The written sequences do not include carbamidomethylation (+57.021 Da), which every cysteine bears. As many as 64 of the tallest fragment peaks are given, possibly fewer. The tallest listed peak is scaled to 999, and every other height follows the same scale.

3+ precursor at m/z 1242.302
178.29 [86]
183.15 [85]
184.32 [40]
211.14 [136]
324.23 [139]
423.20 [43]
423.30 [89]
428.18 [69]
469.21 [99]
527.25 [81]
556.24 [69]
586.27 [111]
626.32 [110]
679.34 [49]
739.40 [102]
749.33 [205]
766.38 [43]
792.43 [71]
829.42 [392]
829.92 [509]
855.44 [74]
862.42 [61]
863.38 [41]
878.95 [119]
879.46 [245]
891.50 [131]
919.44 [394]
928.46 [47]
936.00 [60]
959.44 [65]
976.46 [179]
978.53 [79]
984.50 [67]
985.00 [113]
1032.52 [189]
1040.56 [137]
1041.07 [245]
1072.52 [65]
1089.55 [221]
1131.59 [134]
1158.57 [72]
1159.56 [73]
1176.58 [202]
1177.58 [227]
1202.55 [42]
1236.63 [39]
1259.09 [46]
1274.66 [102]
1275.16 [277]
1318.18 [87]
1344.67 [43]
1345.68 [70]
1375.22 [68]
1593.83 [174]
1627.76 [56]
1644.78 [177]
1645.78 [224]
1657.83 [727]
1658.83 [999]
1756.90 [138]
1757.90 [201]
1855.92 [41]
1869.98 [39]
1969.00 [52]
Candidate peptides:
- ALMMSTNNILSPANGEPIIVPSQDVVLGLYYM[Oxidation]TR with an M+1 precursor - 85%
- ALMMSTNNILSPAN[Deamidated]GEPIIVPSQDVVLGLYYM[Oxidation]TR - 5%
Chemical formula: C164H267N41O51S3
Monoisotopic mass: 3722.8722 Da
Intensity explained: 87%
From protein: DNA-directed RNA polymerase subunit beta' (rpoC, P0A8T8)
Residues: 482-515
Precursor neutral mass: 3723.884 Da (M+1 peak)
Order taken from the database: A1-N7, P12-A13, N14-E16, P17-I18, P21-Q23, D24-V25, L29-Y30, M32-R34
Fragment matches, assuming the first:
  183.15 int(PI-CO)
  211.14 int(PI)
  324.23 int(PII)
  423.20 y3
  423.30 int(PIIV)
  428.18 int(PSQD)
  469.21 int(PANGE)
  527.25 int(PSQDV)
  586.27 y4
  626.32 int(PSQDVV)
  749.33 b7
  829.42 y14^2
  829.92 y14^2 M+1
  855.44 y7-CH4SO
  862.42 y6
  863.38 b8
  878.95 y15^2
  879.46 y15^2 M+1
  919.44 y7
  959.44 b9-NH3
  976.46 b9
  1032.52 y8
  1040.56 y18^2
  1041.07 y18^2 M+1
  1072.52 b10-NH3
  1089.55 b10
  1131.59 y9
  1158.57 b11-H2O
  1159.56 b11-NH3
  1176.58 b11
  1177.58 b11 M+1
  1274.66 y23^2
  1275.16 y23^2 M+1
  1318.18 y24^2
  1344.67 b13
  1345.68 y11
  1593.83 y14-CH4SO
  1627.76 b16-NH3
  1644.78 b16
  1645.78 b16 M+1
  1657.83 y14
  1658.83 y14 M+1
  1756.90 y15
  1757.90 y15 M+1
  1869.98 y16

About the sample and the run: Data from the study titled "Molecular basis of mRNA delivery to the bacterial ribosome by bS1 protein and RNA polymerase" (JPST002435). The sample derives from Escherichia coli. Recorded for this sample: fraction: peptide SEC fraction 5. Protein cleavage by trypsin. Instrument: Orbitrap Fusion Lumos, HCD.